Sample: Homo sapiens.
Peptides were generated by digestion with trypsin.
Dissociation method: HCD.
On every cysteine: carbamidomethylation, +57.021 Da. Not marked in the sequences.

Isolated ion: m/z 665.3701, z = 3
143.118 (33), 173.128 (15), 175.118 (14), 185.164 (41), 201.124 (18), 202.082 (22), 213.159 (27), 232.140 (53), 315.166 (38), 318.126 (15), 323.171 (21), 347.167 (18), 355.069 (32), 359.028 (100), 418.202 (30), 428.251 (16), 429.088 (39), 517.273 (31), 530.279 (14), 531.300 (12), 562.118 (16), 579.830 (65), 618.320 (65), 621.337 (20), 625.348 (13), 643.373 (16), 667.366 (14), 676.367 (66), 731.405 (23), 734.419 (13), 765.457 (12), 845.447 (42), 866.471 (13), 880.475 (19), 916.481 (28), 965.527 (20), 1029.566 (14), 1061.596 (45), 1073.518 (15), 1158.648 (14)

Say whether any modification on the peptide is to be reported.
The answer is yes: deamidation on N17.

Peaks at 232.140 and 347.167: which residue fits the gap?
Gap: 115.027 | Match: asparagine (N) with deamidation | Residue mass: 115.027

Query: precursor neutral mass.
First m/z − 1.00728, then × 3: 1993.088 Da.

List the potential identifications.
- LVTTDLPPQLANLTVAN[Deamidated]GR	0.99

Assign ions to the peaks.
173.128 = int. VT-CO, 175.118 = y1, 185.164 = a2, 201.124 = int. VT, 213.159 = b2, 232.140 = y2, 323.171 = int. PPQ, 347.167 = y3, 418.202 = y4, 428.251 = int. NLTV, 517.273 = y5, 530.279 = b5, 618.320 = y6, 621.337 = int. PPQLAN, 625.348 = b6-H2O, 643.373 = b6, 667.366 = y13-H2O++, 676.367 = y13++, 731.405 = y7, 845.447 = y8, 916.481 = y9, 965.527 = b9, 1029.566 = y10, 1061.596 = b10-NH3

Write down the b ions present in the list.
b2, b5, b6 and b9.